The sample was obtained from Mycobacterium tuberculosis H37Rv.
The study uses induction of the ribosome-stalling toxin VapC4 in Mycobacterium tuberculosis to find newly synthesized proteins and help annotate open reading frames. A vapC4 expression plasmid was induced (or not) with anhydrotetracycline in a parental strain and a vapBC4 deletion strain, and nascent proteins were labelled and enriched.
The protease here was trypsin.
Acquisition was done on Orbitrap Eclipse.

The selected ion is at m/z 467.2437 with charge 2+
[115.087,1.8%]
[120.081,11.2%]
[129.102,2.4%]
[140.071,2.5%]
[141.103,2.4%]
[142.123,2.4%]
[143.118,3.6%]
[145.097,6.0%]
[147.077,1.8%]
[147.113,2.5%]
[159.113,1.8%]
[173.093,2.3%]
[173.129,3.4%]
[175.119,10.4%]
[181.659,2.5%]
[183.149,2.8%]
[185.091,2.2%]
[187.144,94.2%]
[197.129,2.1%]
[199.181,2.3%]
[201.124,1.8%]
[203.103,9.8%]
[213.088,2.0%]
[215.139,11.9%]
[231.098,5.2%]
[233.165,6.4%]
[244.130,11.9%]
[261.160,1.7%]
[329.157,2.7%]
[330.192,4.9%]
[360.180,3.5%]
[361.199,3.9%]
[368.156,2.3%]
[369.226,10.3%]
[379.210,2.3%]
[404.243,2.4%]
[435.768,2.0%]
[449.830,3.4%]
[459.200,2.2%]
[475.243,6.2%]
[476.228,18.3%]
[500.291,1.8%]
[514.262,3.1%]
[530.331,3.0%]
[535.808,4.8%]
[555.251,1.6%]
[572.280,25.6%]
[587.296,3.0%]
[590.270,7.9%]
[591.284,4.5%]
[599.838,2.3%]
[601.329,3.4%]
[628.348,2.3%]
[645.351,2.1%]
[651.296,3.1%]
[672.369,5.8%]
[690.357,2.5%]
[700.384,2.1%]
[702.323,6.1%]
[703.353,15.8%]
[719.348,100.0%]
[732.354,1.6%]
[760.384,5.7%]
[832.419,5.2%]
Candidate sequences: {"TLFGRDPQ": 0.98}
Molecular formula: C41H64N12O13 | Matched intensity: 63% | Backbone bonds with an ion: 4 of 7 | Source protein: Dihydrofolate synthase/folylpolyglutamate synthase (folC, I6Y0R5) | Protein positions: 480-487 | Taxon: Mycobacterium tuberculosis | Observed mass: 932.473 Da
Peak identities: immonium F 120.081 | y1 147.077 | int DP-28 185.091 | a2 187.144 | b2-18 197.129 | int DP 213.088 | b2 215.139 | int LF-28 233.165 | y2 244.130 | int LF 261.160 | int GRD 329.157 | y6(2+) 360.180 | int FGR 361.199 | int FGRD 476.228 | y5-17 555.251 | y5 572.280 | b6 690.357 | y6-17 702.323 | y6 719.348